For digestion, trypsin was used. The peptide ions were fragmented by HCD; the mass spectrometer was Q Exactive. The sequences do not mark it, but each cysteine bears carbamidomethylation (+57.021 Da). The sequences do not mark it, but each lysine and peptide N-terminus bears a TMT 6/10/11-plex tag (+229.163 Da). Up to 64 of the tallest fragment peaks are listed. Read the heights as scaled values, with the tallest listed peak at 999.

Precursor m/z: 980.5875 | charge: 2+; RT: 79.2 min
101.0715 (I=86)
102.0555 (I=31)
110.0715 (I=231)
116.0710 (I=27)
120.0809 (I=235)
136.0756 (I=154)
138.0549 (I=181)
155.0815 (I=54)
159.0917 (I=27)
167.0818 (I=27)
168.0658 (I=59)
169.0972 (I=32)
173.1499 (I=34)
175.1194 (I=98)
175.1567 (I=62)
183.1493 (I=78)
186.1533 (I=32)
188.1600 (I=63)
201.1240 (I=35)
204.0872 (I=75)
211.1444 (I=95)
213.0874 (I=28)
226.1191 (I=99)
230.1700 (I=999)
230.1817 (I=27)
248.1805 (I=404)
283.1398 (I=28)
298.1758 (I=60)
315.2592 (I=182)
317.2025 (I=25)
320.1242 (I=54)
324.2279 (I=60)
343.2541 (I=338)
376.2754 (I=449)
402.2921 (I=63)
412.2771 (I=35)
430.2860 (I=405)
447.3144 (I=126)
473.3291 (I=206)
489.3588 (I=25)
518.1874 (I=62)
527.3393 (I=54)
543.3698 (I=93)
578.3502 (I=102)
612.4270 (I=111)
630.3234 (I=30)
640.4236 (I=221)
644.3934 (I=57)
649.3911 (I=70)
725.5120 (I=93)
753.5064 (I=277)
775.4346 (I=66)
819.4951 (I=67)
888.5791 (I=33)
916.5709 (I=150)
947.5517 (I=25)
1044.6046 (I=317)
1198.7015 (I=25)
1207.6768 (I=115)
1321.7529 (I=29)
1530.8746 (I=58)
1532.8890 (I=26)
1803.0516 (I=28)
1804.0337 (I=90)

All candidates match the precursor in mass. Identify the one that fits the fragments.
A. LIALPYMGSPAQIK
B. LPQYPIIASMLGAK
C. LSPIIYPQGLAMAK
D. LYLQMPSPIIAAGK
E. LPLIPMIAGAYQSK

C, sequence LSPIIYPQGLAMAK.

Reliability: 99%
Interpreted peaks:
101.07	Imm-Q
136.08	Imm-Y
183.15	internal PI-28
211.14	internal PI
226.12	internal PQ
230.17	tag ion
283.14	internal PQG
298.18	internal SPI
315.26	a1
324.23	internal PII
343.25	b1
376.28	y1
402.29	a2
412.28	b2-18
430.29	b2
447.31	y2
527.34	b3
578.35	y3
612.43	a4
640.42	b4
649.39	y4
725.51	a5
753.51	b5
819.50	y6
888.58	a6
916.57	b6
947.55	y7
1044.60	y8
1198.70	b9
1207.68	y9